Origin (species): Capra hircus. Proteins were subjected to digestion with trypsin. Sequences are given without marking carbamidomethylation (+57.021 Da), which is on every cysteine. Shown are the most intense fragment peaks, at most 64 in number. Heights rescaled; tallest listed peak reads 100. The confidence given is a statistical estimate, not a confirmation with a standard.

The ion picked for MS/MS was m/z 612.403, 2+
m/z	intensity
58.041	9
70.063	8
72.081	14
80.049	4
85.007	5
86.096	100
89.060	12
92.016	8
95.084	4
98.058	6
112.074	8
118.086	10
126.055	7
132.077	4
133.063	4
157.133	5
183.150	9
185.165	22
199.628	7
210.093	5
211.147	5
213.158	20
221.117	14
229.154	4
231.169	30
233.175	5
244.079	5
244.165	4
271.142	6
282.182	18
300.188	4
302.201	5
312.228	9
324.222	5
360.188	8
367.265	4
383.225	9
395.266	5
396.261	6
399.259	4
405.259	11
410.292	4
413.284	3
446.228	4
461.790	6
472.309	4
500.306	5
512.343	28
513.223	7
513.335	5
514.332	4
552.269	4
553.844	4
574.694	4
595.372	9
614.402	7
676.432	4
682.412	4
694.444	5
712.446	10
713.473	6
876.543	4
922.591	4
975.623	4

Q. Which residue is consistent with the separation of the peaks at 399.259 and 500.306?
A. The residue mass of threonine (T) is 101.048, which matches the gap of 101.047.

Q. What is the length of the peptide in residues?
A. Peptide length = 12 residues.

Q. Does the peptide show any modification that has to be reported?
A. No, none.

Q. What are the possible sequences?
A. VLVSTLVPLALV, 99%

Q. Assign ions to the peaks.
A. 70.06 immonium P; 72.08 immonium V; 86.10 immonium L/I; 118.09 y1; 185.17 a2; 213.16 b2; 231.17 y2; 282.18 int(PLA); 300.19 int(LVS); 312.23 b3; 395.27 int(PLAL); 399.26 b4; 472.31 a5; 500.31 b5; 512.34 y5; 595.37 b6-H2O; 694.44 b7-H2O; 922.59 b9; 975.62 b10-H2O

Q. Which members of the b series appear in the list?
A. b2, b3, b4, b5 and b9.